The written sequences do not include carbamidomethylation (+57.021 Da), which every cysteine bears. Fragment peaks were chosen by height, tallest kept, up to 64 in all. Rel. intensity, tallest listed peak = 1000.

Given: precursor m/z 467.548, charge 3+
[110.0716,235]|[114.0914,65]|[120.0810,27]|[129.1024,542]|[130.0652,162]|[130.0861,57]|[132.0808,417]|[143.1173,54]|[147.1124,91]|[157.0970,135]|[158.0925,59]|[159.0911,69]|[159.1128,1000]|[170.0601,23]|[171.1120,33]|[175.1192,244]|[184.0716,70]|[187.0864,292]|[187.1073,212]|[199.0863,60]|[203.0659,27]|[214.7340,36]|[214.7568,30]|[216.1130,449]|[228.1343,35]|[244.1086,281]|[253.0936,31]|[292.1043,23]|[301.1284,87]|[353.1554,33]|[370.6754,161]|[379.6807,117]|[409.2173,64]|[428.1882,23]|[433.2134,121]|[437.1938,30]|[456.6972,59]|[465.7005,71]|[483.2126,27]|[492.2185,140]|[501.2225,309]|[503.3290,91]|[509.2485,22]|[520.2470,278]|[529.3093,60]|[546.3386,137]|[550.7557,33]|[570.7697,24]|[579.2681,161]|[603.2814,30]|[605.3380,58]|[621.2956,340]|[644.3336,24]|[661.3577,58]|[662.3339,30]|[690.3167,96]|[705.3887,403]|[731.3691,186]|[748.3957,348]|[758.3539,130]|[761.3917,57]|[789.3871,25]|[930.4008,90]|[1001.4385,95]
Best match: GWGVAGDHTSGGGSR - 99%
Bonds covered: 10 of 14
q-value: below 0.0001
Source protein: Peptidoglycan-recognition protein (DPMN_056893, A0A9D4CSJ6)
Position in protein: 104-118
Assignments:
mz,ion
110.0716,imm H
129.1024,GV-28 internal
143.1173,VA-28 internal
157.0970,GV internal
158.0925,y1-17
159.0911,imm W
171.1120,VA internal
175.1192,y1
216.1130,a2
228.1343,GVA internal
244.1086,b2
253.0936,DH internal
301.1284,b3
370.6754,y8-18(2+)
379.6807,y8(2+)
428.1882,y9-18(2+)
433.2134,y5
437.1938,y9(2+)
456.6972,y10-18(2+)
465.7005,y10(2+)
492.2185,y11-18(2+)
501.2225,y11(2+)
520.2470,y6
550.7557,y12(2+)
579.2681,y13(2+)
603.2814,y7-18
621.2956,y7
758.3539,y8
930.4008,y10
1001.4385,y11

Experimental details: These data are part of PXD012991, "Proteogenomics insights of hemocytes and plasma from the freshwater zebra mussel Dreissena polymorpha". Biological source: Dreissena polymorpha. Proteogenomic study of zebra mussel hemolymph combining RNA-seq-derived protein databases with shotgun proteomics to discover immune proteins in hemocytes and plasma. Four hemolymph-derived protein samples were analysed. Digestion of the proteins employed trypsin. Run on Q Exactive.